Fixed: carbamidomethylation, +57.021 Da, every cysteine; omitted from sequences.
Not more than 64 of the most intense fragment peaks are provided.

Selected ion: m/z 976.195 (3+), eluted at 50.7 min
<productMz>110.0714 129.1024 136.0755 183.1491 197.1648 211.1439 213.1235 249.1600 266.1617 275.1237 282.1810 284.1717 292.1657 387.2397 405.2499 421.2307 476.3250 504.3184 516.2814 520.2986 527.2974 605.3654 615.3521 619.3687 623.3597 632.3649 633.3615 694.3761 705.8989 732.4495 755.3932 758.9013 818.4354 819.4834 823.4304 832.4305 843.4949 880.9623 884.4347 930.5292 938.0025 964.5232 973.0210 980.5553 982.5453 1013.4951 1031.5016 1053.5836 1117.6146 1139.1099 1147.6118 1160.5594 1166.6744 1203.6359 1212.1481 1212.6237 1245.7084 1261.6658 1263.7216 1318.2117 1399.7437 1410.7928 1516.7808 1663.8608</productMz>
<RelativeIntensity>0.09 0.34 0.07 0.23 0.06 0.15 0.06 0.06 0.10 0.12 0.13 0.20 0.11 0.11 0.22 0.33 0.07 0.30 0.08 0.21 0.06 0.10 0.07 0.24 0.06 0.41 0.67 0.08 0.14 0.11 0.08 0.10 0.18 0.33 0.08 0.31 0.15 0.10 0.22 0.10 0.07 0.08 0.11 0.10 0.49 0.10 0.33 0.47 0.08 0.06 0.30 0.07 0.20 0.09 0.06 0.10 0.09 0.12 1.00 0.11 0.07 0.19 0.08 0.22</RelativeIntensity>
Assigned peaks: {"110.0714": "imm. H", "129.1024": "y1-H2O", "136.0755": "imm. Y", "183.1491": "internal PL-CO", "211.1439": "internal PL", "266.1617": "y2-H2O", "275.1237": "internal HH", "282.1810": "internal PIA", "284.1717": "y2", "292.1657": "b2", "387.2397": "b3-H2O", "405.2499": "b3", "421.2307": "y3", "476.3250": "a4", "504.3184": "b4", "520.2986": "y4", "527.2974": "y9++", "605.3654": "a5", "615.3521": "b5-H2O", "619.3687": "y5", "623.3597": "y11-H2O++", "632.3649": "y11++", "633.3615": "b5", "694.3761": "b12++", "705.8989": "y12++", "732.4495": "y6", "758.9013": "b13++", "819.4834": "y7", "823.4304": "b14-H2O++", "832.4305": "b14++", "843.4949": "b7", "880.9623": "b15++", "930.5292": "b8", "973.0210": "b17++", "982.5453": "y8", "1053.5836": "y9", "1139.1099": "y20-NH3++", "1147.6118": "y20++", "1166.6744": "y10", "1245.7084": "y11-H2O", "1261.6658": "y22++", "1263.7216": "y11", "1318.2117": "y23++", "1399.7437": "y24++", "1410.7928": "y12", "1516.7808": "b13", "1663.8608": "b14"}
Top candidate: KYIVEPLSKEEAEFPIAYSIVVHHK 99%
Calculated monoisotopic mass: 2925.5640 Da | Share of listed intensity explained: 84% | Cleavages seen: 19 of 24 | From protein: Beta-1,3-galactosyl-O-glycosyl-glycoprotein beta-1,6-N-acetylglucosaminyltransferase (GCNT1, Q02742) | Residues whose order the peaks leave open: P6-L7, K9-A12, H24-K25

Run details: This sample is of Homo sapiens origin. The peptides come from proteins digested with trypsin. Frag. method: HCD.